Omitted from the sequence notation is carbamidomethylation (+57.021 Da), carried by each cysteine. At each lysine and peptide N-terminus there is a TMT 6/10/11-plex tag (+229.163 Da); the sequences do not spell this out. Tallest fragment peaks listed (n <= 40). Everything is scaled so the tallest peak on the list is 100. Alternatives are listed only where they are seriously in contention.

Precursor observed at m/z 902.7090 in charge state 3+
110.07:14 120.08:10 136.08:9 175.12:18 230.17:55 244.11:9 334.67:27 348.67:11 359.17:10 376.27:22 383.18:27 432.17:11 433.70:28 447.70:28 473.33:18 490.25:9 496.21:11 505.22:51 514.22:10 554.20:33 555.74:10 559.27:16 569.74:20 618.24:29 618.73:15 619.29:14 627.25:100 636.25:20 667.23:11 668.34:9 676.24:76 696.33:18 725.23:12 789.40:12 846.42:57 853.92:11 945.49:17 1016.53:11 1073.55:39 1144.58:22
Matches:
* MES(ph)HS(ph)EDEDLAGAVGGLGWNSR, firm, 99%
Modifications: phosphorylation on S3 and phosphorylation on S5; Formula: C103[13C]4H167N30[15N]O45P2S; Calculated monoisotopic mass: 2705.1033 Da; Explained intensity: 52%; Cleavages seen: 10 of 21; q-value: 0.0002; Protein: Protein HEXIM2 (HEXIM2, Q96MH2); Residues: 49-70; Order not fixed by the main ion series: M1-E2, S3-D9, G16-L17, G18-S21
Assigned peaks:
110.07  imm. H
175.12  y1
230.17  intact tag
244.11  int. GW
348.67  b4-H3PO4 2+
359.17  y3-NH3
432.17  b5-H3PO4 2+
490.25  b2
554.20  b7-H3PO4 2+
559.27  b3-H3PO4
618.73  b8-H3PO4 2+
619.29  y5
676.24  b9-H3PO4 2+
696.33  b4-H3PO4
725.23  b9 2+
789.40  y7
846.42  y8
945.49  y9
1016.53  y10
1073.55  y11
1144.58  y12

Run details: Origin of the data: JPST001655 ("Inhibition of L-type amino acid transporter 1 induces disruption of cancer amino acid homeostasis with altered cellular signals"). Source organism: Homo sapiens. The digestion used trypsin. Acquired on Q Exactive.